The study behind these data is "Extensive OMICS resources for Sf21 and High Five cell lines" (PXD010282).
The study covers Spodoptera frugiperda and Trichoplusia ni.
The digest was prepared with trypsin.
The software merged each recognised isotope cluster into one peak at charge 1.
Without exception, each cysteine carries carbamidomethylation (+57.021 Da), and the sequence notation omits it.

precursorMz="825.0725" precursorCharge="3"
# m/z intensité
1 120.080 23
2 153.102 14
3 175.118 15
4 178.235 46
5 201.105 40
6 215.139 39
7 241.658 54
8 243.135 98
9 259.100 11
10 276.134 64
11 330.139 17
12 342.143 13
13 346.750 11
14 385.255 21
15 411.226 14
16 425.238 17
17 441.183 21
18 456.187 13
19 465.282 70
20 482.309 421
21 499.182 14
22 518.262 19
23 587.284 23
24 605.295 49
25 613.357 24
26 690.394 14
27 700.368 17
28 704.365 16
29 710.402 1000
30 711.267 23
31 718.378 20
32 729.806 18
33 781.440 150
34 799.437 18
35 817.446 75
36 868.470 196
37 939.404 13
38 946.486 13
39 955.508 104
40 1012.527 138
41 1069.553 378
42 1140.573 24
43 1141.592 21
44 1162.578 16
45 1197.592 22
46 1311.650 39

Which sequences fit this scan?
LEFQSLVEESGGGAGGSSAPMPPLR (almost certain, 99%)

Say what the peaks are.
120.080 is immonium F, 175.118 is y1, 215.139 is a2, 241.658 is y4^2+, 243.135 is b2, 276.134 is internal FQ, 385.255 is y3, 465.282 is y4-NH3, 482.309 is y4, 518.262 is b4, 587.284 is b5-H2O, 605.295 is b5, 613.357 is y5, 700.368 is b6-H2O, 710.402 is y6, 718.378 is b6, 781.440 is y7, 799.437 is b7-H2O, 817.446 is b7, 868.470 is y8, 946.486 is b8, 955.508 is y9, 1012.527 is y10, 1069.553 is y11, 1140.573 is y12, 1162.578 is b10, 1197.592 is y13, 1311.650 is y15

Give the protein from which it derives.
Forkhead box protein K1 (LOC113508737, A0A7E5X527, Trichoplusia ni), residues 133 to 157.

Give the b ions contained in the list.
b2, b4, b5, b6, b7, b8 and b10.

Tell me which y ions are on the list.
y1, y3, y4, y5, y6, y7, y8, y9, y10, y11, y12, y13 and y15.